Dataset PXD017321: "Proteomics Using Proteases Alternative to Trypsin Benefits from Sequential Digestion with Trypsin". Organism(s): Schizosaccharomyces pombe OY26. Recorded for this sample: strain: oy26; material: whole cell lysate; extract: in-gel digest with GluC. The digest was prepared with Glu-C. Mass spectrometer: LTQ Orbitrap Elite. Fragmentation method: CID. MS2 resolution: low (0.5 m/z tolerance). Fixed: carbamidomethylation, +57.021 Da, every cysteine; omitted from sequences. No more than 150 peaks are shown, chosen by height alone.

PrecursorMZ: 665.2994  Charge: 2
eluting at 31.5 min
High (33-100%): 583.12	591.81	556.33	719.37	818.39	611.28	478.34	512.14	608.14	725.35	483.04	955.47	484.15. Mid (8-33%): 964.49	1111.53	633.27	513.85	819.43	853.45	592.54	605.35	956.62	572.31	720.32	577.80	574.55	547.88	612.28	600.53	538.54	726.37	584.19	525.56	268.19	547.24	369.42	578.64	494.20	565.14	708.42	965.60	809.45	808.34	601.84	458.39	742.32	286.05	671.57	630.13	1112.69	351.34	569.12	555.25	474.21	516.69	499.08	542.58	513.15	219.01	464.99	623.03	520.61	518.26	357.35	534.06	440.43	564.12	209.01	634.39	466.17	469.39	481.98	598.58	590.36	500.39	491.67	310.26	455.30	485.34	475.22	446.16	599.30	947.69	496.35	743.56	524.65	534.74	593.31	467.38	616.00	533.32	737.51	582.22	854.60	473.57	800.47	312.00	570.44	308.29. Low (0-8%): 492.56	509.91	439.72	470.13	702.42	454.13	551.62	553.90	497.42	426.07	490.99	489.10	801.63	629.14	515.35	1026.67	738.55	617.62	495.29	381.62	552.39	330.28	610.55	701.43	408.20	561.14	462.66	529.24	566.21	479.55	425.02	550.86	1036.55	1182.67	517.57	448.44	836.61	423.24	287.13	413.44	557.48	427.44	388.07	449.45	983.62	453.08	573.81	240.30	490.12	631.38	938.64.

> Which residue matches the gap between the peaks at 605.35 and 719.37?
Difference 114.02, in line with asparagine (N) (residue mass 114.04).

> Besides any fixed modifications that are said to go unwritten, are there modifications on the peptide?
Nope.

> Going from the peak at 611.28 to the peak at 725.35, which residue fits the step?
The gap comes to 114.07. The residue that fits is asparagine (N), residue mass 114.04.

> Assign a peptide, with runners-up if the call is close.
DSTAHVNKEEAE (99%)

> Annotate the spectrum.
591.81	b11(2+)
556.33	b10(2+)
719.37	y6
818.39	y7
611.28	b6
478.34	y8(2+)
512.14	b5
608.14	y11(2+)
725.35	b7
955.47	y8
964.49	b9-18
1111.53	b10
819.43	y7 isotope
853.45	b8
605.35	y5
956.62	y8 isotope
720.32	y6 isotope
612.28	b6 isotope
726.37	b7 isotope
494.20	b5-18
965.60	b9-18 isotope
286.05	b3-18
1112.69	b10 isotope
513.15	b5 isotope
219.01	y2
854.60	b8 isotope
495.29	b5-18 isotope
701.43	y6-18
1182.67	b11

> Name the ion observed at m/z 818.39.
The ion at m/z 818.39 is y7, corresponding to the last 7 residues (VNKEEAE), charge 1+.

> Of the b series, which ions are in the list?
b5, b6, b7, b8, b10 and b11.

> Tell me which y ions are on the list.
y2, y5, y6, y7, y8 and y11.